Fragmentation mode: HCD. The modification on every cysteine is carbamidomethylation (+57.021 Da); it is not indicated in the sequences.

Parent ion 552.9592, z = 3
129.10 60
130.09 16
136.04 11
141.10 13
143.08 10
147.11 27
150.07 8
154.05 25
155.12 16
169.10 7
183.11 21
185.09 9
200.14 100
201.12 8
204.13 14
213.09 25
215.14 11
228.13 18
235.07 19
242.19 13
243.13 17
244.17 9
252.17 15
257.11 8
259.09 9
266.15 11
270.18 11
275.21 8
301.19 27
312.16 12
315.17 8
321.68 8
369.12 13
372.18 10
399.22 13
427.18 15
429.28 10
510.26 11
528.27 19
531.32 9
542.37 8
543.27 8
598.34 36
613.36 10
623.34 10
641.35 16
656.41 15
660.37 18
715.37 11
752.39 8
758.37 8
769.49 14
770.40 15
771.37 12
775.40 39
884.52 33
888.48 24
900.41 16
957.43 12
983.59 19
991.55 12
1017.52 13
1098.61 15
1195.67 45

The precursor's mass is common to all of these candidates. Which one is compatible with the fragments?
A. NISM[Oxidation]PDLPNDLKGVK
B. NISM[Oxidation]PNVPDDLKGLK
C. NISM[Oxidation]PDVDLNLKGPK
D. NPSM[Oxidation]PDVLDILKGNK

C, sequence NISM[Oxidation]PDVDLNLKGPK. b and y ions matched to peaks: 8 for A, 7 for B, 15 for C and 1 for D.

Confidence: confident, 99%
Fragment ions: y1+ (147.11); y2+ (244.17); y3+ (301.19); y4+ (429.28); y5+ (542.37); y6+ (656.41); y7+ (769.49); y8+ (884.52); y9+ (983.59); y10+ (1098.61); y11+ (1195.67); y11++ (598.34); y13++ (715.37); b2+ (228.13); b3+ (315.17); y1-H2O+ (129.10); y1-NH3+ (130.09); a2+ (200.14); internal-PDV (312.16); internal-PDVD (427.18)